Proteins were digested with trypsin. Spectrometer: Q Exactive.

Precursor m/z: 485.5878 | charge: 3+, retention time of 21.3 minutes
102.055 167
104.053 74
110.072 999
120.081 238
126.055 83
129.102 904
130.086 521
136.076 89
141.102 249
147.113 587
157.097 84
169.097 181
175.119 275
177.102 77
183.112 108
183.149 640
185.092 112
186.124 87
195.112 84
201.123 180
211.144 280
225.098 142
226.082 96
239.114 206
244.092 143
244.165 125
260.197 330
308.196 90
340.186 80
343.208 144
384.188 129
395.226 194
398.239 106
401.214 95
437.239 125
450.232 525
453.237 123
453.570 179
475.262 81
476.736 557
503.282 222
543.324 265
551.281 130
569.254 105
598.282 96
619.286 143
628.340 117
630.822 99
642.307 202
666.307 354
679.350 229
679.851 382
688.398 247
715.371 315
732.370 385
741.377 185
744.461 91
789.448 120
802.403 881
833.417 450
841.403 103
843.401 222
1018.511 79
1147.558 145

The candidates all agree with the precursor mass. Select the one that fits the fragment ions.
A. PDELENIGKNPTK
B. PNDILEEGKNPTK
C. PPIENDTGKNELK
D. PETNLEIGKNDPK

Final answer: C, PPIENDTGKNELK. Looking at matched b and y ions, we get 2 for A, 2 for B, 17 for C and 3 for D.

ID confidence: 0.99
Annotated peaks: {"129.102": "y1-H2O", "147.113": "y1", "476.736": "b9^2", "130.086": "y1-NH3", "666.307": "b6", "260.197": "y2", "688.398": "y6", "679.350": "y12^2", "503.282": "y4", "395.226": "y7^2", "453.570": "y12^3 M+1", "102.055": "imm. E", "1147.558": "y10", "551.281": "b5", "437.239": "b4", "453.237": "y12^3", "789.448": "y7", "569.254": "int PIEND", "630.822": "y11^2", "598.282": "b11^2", "401.214": "int TGKN", "308.196": "b3", "195.112": "b2", "340.186": "int PIE", "1018.511": "y9", "177.102": "b2-H2O"}